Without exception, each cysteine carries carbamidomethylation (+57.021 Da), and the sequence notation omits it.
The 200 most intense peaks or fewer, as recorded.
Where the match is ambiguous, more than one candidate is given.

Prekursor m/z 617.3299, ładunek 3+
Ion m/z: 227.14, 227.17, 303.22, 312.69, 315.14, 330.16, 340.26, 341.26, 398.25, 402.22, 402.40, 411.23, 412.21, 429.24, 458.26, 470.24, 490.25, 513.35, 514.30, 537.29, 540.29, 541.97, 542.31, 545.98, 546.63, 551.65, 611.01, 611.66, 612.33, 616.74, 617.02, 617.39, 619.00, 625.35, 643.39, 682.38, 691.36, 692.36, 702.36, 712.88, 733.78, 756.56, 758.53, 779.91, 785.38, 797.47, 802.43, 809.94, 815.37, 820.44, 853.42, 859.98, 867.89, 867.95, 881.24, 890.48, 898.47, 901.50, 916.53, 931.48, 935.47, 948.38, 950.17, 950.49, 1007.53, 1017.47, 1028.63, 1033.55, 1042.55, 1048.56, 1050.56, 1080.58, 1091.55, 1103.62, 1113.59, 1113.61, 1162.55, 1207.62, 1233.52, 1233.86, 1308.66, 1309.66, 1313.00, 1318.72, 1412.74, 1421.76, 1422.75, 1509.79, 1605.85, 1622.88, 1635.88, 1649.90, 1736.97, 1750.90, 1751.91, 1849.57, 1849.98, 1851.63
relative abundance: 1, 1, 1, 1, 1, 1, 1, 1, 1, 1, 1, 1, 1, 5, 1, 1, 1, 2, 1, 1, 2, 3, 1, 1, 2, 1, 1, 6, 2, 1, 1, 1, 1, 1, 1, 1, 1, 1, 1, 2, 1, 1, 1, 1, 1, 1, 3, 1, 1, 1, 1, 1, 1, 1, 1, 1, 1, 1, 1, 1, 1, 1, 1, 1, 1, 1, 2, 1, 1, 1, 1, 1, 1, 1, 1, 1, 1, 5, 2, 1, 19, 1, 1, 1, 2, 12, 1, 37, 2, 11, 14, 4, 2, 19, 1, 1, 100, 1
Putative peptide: VDK[+86.0368]ITEYLCEPLRK (highly likely, 85%)
Calculated monoisotopic mass: 1848.9655 Da
Cleavages seen: 9 of 13
Observed mass: 1848.968 Da
Annotated peaks:
* 303.22 = y2
* 312.69 = y5-H2O++
* 411.23 = b3-H2O
* 412.21 = b3-NH3
* 429.24 = b3
* 458.26 = y7++
* 513.35 = y4
* 542.31 = b4
* 611.66 = prec-NH3+++
* 625.35 = b5-H2O
* 702.36 = y11-H2O++
* 802.43 = y6
* 809.94 = y12-NH3++
* 898.47 = y7-NH3
* 935.47 = b7
* 1048.56 = b8
* 1207.62 = y9
* 1308.66 = y10
* 1309.66 = y10 iso1
* 1421.76 = y11
* 1422.75 = y11 iso1
* 1635.88 = y12
* 1750.90 = y13
* 1751.91 = y13 iso1
* 1849.98 = prec

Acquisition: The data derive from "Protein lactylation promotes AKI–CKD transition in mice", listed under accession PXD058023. Organism(s): Mus musculus. Sample conditions: material: kidney. Enzyme: trypsin. Measured on timsTOF Pro. Fragments with a clear isotope pattern were recalculated as singly charged ions.